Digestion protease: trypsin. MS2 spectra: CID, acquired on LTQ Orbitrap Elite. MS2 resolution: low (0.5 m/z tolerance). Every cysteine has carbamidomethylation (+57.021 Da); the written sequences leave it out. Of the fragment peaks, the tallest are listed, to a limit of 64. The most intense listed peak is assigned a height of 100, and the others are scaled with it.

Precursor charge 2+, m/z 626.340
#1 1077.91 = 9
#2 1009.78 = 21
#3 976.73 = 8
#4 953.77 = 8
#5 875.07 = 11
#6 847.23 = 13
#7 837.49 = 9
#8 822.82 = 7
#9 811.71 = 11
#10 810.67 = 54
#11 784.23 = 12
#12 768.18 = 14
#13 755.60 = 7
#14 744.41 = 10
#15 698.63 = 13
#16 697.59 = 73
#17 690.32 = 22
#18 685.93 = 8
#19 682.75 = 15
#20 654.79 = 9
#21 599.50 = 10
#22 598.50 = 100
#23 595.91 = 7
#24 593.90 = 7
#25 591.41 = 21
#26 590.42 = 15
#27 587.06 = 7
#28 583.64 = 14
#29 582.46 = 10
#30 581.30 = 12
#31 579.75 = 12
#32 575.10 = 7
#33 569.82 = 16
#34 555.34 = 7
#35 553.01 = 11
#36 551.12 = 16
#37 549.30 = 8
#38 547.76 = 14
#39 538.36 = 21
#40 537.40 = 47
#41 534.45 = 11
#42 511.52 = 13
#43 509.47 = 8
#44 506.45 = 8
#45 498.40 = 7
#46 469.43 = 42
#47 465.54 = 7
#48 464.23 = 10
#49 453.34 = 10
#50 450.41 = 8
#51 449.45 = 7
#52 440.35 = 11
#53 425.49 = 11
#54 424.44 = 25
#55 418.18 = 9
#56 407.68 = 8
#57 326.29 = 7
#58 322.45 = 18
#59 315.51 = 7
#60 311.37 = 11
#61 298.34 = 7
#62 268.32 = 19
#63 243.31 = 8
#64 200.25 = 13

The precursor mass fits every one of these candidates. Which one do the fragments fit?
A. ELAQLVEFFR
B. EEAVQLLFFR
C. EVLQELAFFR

Option: A; peptide: ELAQLVEFFR.

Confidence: 0.99
Marked peaks:
y2	322.45
y3	469.43
y4	598.50
y5	697.59
y6	810.67
y8	1009.78
b2	243.31
b4-H2O	424.44
b5-H2O	537.40
a7	755.60
b5-H2O 13C	538.36
y4 13C	599.50
y5 13C	698.63
y6 13C	811.71